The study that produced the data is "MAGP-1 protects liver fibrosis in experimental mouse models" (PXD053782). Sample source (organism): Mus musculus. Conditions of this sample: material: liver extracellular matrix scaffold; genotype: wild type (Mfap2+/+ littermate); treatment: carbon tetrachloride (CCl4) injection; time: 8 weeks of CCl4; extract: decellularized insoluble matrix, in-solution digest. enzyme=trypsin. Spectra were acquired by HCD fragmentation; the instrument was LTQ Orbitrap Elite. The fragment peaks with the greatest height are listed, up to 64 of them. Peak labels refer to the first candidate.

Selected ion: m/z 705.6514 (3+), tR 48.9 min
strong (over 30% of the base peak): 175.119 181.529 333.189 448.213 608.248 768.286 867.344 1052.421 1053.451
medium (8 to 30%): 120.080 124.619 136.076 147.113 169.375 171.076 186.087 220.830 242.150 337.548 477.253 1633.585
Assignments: 175.119 y1 +R; 333.189 y3 +GT; 448.213 y4 +N(+0.98); 608.248 y5 +C(+57.02); 768.286 y6 +C(+57.02); 867.344 y7 +V; 1052.421 y9 +GQ; 242.150 b3 +GAL; 186.087 AN internal; 120.080 imm(F)
Putative peptide: GALM(+15.99)ANFLTQGQVC(+57.02)C(+57.02)N(+0.98)GTR - high
PTMs: oxidation on M4, carbamidomethylation on C14, carbamidomethylation on C15 and deamidation on N16; Theoretical neutral mass: 2113.9343 Da; Error: -0.9 ppm; Share of listed intensity explained: 65%; Source protein: 4-trimethylaminobutyraldehyde dehydrogenase (Aldh9a1, Q9JLJ2); Residues: 275-293; Taxon: Mus musculus; Measured neutral mass: 2113.932 Da